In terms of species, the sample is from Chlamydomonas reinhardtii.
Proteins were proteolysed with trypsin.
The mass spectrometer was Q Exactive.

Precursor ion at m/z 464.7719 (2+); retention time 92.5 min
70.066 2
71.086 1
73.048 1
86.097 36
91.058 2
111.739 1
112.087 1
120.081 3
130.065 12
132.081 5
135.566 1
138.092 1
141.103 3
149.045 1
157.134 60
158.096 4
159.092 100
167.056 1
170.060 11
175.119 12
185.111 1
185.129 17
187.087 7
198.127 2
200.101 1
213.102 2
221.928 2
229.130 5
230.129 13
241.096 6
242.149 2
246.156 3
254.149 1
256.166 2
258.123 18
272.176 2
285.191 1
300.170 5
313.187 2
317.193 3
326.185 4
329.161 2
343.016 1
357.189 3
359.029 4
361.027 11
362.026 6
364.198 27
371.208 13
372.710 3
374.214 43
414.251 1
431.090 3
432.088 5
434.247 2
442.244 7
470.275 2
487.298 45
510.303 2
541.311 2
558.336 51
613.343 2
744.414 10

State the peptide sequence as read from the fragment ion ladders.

Neutral mass 927.529 Da (precursor m/z 464.7719, 2+).

Starting from water plus a proton (19.018), the y series reads from the C-terminus:
y1 175.119: +156.101 = R
y2 246.156: +71.037 = A
y3 317.193: +71.037 = A
y4 374.214: +57.021 = G
y5 487.298: +113.084 = L/I
y6 558.336: +71.038 = A
y7 744.414: +186.078 = W
Gap from the last y ion to MH+: 184.12 = a gap consistent with A + L/I

The b ladder begins at 1.007 (a proton) and is read from the N-terminus:
b2 185.129: +184.122 = a gap consistent with A + L/I
b3 371.208: +186.079 = W
b4 442.244: +71.036 = A

What the steps support is [gap 184.122]WALGAAR; they leave the rest open. Leu and Ile weigh the same, so both are written L.

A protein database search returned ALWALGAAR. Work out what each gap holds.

184.122 = AL (calculated 184.121)
The whole peptide comes to 927.529 Da, against 927.529 measured.

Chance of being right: 99%
Matched peaks: 159.09 (Imm-W); 157.13 (a2); 558.34 (y6); 487.30 (y5); 374.21 (y4); 86.10 (Imm-L/I); 364.20 (y7-NH3++); 258.12 (internal WA); 185.13 (b2); 371.21 (b3); 230.13 (internal WA-CO); 175.12 (y1); 744.41 (y7); 442.24 (b4); 300.17 (y3-NH3); 229.13 (y2-NH3); 317.19 (y3); 246.16 (y2); 357.19 (y4-NH3); 372.71 (y7++); 470.28 (y5-NH3); 242.15 (internal ALG); 541.31 (y6-NH3); 313.19 (internal ALGA); 414.25 (a4); 200.10 (internal GAA); 112.09 (Imm-R-NH3)